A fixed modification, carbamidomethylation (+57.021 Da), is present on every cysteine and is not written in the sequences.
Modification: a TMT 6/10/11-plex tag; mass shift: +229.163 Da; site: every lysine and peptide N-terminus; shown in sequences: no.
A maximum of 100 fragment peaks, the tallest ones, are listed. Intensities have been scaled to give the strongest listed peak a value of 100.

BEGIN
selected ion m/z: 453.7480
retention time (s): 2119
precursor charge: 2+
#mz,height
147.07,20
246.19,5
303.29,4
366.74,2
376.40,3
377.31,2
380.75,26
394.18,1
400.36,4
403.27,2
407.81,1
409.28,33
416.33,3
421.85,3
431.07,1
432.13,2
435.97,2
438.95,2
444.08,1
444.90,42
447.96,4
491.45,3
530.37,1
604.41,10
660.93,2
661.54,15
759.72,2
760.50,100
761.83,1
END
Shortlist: {"M(ox)NLGVGA": 0.99}
PTMs: oxidation on M1; Formula: C35[13C]4H68N9[15N]O12S; Precursor mass error: -3.2 ppm; Backbone bonds with an ion: 4 of 6; Protein's organism: Mus musculus; Residues the ladder does not order: M1-N2, G6-A7
Fragment matches: y(2) 147.07; y(3) 246.19; y(4) 303.29; y(5) 416.33; prec-H2O²⁺ 444.90; b(2) 491.45; b(3) 604.41; b(4) 661.54; b(5) 760.50

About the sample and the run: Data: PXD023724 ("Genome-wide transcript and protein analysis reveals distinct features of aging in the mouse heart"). The specimen is from Mus musculus. Conditions of this sample: strain: Diversity Outbred; material: heart; mixed in run: 10 mice of ages 6, 12 and 18 months, both sexes. Proteolysis was carried out with trypsin. Recorded with CID fragmentation (instrument: Orbitrap Fusion). The fragment scans are low resolution (about ±0.5 m/z).